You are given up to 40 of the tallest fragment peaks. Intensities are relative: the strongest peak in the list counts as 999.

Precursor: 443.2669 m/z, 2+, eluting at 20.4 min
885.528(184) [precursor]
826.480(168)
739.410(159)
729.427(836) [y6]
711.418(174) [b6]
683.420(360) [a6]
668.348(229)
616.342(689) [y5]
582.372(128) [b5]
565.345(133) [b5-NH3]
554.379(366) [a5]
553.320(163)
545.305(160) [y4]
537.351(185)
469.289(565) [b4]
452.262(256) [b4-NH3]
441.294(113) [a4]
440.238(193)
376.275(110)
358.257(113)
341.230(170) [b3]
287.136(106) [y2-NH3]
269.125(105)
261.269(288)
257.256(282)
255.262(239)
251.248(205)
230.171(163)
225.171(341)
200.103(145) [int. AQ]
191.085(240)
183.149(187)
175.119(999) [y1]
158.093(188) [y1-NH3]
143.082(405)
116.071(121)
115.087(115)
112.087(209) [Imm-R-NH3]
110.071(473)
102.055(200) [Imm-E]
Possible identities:
  RLAQLER [0.99]
Modified residues: none
Chemical formula: C37H68N14O11
Calculated mass: 884.5192 Da
Precursor error: +0.1 ppm
Share of listed intensity explained: 57%
Backbone bonds with an ion: 6 of 6
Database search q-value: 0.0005
From protein: Rootletin (MGAL_10B030738, A0A8B6DTX0)
Protein positions: 1011-1017
Taxon: Mytilus galloprovincialis
Measured neutral mass: 884.519 Da

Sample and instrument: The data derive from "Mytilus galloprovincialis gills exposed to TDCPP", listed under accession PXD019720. The sample comes from Mytilus galloprovincialis. Mediterranean mussels were exposed for 7 and 28 days to seawater (control), an acetone solvent control, or 10 µg/L of the flame retardant TDCPP, and their gill proteomes were compared. Gill protein pools from the six treatments were labelled with TMT 6-plex, with one pool per treatment in each of three multiplexed experiments. Each experiment was split into eight high-pH reversed-phase fractions. The sample: run type: fraction series; material: gills; mixed conditions: control, solvent control (acetone) and TDCPP 10 µg/L at 7 and 28 days; extract: high pH reversed-phase peptide fraction; fraction: fraction 1. Cleavage enzyme: trypsin. Recorded on LTQ Orbitrap Elite.